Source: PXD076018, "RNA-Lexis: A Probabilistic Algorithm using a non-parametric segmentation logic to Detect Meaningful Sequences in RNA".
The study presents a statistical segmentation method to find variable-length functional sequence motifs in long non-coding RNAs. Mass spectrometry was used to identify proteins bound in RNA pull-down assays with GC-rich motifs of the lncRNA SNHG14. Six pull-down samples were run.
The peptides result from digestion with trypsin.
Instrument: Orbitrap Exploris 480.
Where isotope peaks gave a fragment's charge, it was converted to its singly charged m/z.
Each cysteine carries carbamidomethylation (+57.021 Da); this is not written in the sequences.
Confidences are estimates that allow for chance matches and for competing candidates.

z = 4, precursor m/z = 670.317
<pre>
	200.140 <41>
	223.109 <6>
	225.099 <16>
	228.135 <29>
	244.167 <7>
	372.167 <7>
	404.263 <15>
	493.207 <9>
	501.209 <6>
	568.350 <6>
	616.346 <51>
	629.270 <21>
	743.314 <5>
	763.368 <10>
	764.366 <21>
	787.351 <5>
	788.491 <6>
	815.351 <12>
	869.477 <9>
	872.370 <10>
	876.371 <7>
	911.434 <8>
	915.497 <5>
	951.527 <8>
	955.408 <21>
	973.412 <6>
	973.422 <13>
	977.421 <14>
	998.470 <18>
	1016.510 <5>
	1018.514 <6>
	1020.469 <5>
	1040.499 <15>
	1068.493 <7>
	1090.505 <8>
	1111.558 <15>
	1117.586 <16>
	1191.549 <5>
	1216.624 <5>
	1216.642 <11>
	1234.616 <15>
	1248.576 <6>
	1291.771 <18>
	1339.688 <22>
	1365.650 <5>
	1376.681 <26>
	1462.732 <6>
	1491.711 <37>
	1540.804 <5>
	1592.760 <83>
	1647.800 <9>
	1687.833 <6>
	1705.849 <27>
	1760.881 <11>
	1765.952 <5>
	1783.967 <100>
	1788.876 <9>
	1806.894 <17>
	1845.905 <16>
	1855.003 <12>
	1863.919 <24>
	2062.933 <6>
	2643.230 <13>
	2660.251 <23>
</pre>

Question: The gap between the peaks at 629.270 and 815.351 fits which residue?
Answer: Measured gap 186.081 versus residue mass 186.079: a match to tryptophan (W).

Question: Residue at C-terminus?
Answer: Arginine, R.

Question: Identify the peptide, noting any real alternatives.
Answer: SHFEQWGTLTDCVVMRDPN[Deamidated]TKR
Match confidence: 0.98

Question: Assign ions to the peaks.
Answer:
225.099: b2
372.167: b3
404.263: y3
501.209: b4
616.346: y5
629.270: b5
787.351: a6
815.351: b6
872.370: b7
955.408: b8-H2O
973.412: b8
1016.510: y17-H2O^2+
1018.514: y8
1068.493: b9-H2O
1117.586: y9
1216.642: y10
1376.681: y11
1491.711: y12
1592.760: y13
1687.833: y14-H2O
1705.849: y14
1788.876: y15-H2O
1806.894: y15
1845.905: y16-H2O
1863.919: y16
2062.933: b17

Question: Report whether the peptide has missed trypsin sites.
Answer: After R16 and K21; 2 in total.